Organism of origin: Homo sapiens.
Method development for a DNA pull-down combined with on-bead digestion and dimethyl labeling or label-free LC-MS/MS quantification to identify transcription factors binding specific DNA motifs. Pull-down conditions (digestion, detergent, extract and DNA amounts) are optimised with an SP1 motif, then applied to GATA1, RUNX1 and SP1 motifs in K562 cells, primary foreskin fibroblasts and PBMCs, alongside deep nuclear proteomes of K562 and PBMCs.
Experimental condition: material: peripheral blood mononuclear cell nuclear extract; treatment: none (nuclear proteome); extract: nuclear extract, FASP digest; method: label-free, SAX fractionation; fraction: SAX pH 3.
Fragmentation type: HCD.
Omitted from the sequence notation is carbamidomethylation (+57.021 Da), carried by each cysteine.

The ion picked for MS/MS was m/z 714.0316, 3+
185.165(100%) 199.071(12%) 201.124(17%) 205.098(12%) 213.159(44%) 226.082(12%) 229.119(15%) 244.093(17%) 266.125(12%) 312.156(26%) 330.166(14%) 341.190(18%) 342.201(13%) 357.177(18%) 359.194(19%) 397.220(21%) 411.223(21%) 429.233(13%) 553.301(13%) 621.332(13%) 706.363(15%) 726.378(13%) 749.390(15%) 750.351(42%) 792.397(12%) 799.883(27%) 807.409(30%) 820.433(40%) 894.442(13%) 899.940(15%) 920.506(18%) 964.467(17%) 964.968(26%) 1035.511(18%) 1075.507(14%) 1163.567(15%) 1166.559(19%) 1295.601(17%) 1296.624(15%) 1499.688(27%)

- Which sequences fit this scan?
  LVESLVGFEMDITHLDGHK
Confidence: very strong
Lower-ranked matches: none

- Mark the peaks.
  185.165: a2
201.124: SL internal
205.098: GF internal
213.159: b2
229.119: VE internal
312.156: ESL-H2O internal
330.166: ESL internal
341.190: y3
342.201: b3
411.223: b4-H2O
429.233: b4
706.363: y6
750.351: y13^2+
799.883: y14^2+
807.409: y7
899.940: y16^2+
964.467: y17^2+
964.968: y17^2+ iso1
1035.511: y9
1166.559: y10
1295.601: y11
1499.688: y13